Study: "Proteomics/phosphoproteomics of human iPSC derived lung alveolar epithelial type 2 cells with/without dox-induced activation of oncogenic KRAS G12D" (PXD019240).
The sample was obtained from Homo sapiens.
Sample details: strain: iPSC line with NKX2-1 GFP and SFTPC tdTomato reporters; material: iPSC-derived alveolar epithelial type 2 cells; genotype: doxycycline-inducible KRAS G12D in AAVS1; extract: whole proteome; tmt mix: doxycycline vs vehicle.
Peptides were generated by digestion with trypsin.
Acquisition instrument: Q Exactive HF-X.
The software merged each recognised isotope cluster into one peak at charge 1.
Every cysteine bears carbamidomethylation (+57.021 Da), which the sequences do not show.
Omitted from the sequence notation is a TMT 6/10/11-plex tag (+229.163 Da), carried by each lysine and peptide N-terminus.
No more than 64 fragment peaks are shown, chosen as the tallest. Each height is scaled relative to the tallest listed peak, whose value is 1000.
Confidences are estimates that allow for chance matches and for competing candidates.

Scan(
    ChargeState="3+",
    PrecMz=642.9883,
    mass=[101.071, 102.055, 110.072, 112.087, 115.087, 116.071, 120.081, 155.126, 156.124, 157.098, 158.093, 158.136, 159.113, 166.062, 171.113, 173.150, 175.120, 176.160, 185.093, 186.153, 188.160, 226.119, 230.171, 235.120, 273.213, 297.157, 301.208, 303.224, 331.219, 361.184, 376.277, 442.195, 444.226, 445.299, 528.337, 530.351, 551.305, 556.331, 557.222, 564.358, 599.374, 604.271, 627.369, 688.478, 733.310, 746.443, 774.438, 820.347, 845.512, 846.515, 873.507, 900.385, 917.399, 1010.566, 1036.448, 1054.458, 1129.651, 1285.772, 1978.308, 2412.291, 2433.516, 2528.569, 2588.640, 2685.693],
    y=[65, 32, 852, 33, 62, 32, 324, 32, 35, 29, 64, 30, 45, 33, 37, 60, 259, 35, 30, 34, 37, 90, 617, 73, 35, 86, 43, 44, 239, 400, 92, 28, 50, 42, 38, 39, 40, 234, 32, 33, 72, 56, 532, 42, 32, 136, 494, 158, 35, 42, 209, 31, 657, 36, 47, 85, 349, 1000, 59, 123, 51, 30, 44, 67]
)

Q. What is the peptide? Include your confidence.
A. {"TPQAFVHPSEQDGER": "firm"}

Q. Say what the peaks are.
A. 101.071 imm(Q) | 102.055 imm(E) | 110.072 imm(H) | 112.087 imm(R-NH3) | 120.081 imm(F) | 157.098 internal PS-CO | 158.093 y1-NH3 | 175.120 y1 | 185.093 internal PS | 226.119 internal PQ | 230.171 whole tag | 235.120 internal HP | 297.157 internal PQA | 303.224 a1 | 331.219 b1 | 361.184 y3 | 442.195 internal PSEQ | 444.226 internal PQAF | 528.337 a3 | 556.331 b3 | 557.222 internal PSEQD | 599.374 a4 | 604.271 y5 | 627.369 b4 | 733.310 y6 | 746.443 a5 | 774.438 b5 | 820.347 y7 | 845.512 a6 | 873.507 b6 | 917.399 y8 | 1010.566 b7 | 1036.448 y9-H2O | 1054.458 y9

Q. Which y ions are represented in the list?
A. y1, y3, y5, y6, y7, y8 and y9.

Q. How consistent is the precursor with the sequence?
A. Calc. m/z 642.9884, error -0.2 ppm.

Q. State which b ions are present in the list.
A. b1, b3, b4, b5, b6 and b7.

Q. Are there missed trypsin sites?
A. There are none.